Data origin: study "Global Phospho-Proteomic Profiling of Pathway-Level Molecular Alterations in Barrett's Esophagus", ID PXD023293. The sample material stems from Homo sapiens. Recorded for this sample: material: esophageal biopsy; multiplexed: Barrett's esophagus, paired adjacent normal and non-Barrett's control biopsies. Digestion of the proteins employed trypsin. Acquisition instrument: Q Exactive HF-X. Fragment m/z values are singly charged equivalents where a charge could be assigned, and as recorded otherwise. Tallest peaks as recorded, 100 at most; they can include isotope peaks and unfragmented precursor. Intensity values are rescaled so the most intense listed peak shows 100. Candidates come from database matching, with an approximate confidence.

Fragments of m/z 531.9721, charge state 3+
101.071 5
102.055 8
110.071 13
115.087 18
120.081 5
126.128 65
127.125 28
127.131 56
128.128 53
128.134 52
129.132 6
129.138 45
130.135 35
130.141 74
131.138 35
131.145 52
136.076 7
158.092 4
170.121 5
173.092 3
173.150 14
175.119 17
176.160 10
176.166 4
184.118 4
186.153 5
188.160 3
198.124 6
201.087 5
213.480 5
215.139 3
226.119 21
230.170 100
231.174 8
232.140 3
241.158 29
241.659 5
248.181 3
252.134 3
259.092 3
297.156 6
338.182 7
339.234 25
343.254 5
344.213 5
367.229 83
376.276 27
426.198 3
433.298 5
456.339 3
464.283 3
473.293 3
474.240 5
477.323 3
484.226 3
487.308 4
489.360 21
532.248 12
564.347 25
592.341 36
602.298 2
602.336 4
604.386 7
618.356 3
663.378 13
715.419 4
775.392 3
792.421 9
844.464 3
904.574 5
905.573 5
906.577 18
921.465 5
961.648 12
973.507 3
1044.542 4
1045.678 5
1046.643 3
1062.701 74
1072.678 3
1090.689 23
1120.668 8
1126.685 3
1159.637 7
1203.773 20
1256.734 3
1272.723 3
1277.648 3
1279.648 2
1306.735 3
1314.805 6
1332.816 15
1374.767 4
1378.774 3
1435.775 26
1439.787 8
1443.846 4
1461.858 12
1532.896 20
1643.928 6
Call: [TMT6plex]-EDAGAEK[TMT6plex]IFR (90%)
Precursor mass error: +1.0 ppm; Matched intensity: 46%; Bonds covered: 6 of 9; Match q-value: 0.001; Taxon: Homo sapiens
Explained peaks: 102.055 immonium E, 120.081 immonium F, 126.128 tag reporter, 127.125 tag reporter, 127.131 tag reporter, 128.128 tag reporter, 128.134 tag reporter, 129.132 tag reporter, 129.138 tag reporter, 130.135 tag reporter, 130.141 tag reporter, 131.138 tag reporter, 131.145 tag reporter, 158.092 y1-NH3, 175.119 y1, 230.170 cleaved tag, 231.174 cleaved tag 13C, 474.240 b2, 602.298 b4, 618.356 y9^2, 1120.668 y8, 1159.637 b7, 1272.723 b8